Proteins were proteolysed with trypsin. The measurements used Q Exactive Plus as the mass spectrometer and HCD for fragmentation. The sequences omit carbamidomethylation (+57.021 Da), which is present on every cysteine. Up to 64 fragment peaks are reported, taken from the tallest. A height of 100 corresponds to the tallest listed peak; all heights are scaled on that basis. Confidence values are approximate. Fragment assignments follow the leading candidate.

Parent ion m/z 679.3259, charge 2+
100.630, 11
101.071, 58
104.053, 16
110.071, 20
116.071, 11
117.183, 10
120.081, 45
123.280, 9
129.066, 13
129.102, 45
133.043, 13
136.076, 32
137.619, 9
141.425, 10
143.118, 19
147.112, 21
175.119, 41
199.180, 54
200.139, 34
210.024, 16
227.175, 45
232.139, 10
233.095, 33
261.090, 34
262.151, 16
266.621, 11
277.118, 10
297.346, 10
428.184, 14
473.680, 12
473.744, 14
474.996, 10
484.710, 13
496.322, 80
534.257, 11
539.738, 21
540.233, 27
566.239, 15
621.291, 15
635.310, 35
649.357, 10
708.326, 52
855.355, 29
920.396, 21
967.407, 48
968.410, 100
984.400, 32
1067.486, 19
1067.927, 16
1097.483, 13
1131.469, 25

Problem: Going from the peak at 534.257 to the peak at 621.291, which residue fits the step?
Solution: Subtraction gives 87.034, which matches the residue mass of serine (S) (87.032).

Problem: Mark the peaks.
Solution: y1 (175.119); y2 (262.151); y5 (534.257); y6 (621.291); y7 (708.326); y8 (855.355); y8 2+ (428.184); y9 (984.400); y10 (1131.469); y10 2+ (566.239); b2 (227.175); a2 (199.180); immonium M (104.053); immonium F (120.081)

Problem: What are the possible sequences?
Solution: ILFEM[+15.9949]SSGTNSR
P(correct): 99%
Alternatives: -

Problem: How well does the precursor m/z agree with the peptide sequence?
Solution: The computed m/z is 679.3245; the error is therefore +2.1 ppm.